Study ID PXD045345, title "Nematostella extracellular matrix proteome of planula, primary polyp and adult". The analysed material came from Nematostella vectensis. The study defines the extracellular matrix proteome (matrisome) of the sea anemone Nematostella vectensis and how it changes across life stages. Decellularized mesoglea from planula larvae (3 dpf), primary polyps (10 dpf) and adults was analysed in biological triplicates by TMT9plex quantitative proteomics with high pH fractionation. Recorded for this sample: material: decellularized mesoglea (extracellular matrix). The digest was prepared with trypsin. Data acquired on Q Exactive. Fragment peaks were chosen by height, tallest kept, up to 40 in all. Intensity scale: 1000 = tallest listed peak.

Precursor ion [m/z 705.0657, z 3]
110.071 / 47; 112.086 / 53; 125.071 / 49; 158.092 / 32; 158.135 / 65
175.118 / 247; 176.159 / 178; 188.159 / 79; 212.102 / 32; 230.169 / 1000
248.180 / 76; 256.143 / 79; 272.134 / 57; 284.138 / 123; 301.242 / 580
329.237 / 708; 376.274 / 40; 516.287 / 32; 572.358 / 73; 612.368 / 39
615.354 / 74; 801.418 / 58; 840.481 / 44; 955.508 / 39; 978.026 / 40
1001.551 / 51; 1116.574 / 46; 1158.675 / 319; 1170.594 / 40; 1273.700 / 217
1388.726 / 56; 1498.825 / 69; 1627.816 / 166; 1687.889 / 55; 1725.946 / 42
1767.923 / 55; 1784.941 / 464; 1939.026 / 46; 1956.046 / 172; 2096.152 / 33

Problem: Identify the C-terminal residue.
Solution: R = arginine.

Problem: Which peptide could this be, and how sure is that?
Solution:
  (tmt)-VPWLDDK(tmt)GEVQVNR | 99%

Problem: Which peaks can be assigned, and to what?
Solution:
112.09: R-NH3 immonium
158.09: y1-NH3
175.12: y1
230.17: intact tag
256.14: int(PW-CO)
272.13: y2-NH3
284.14: int(PW)
301.24: a1
329.24: b1
516.29: y4
612.37: b3
615.35: y5
801.42: y7
840.48: b5
955.51: b6
1158.68: y8
1273.70: y9
1388.73: y10
1498.83: b9
1687.89: y12
1725.95: b11
1767.92: y13-NH3
1784.94: y13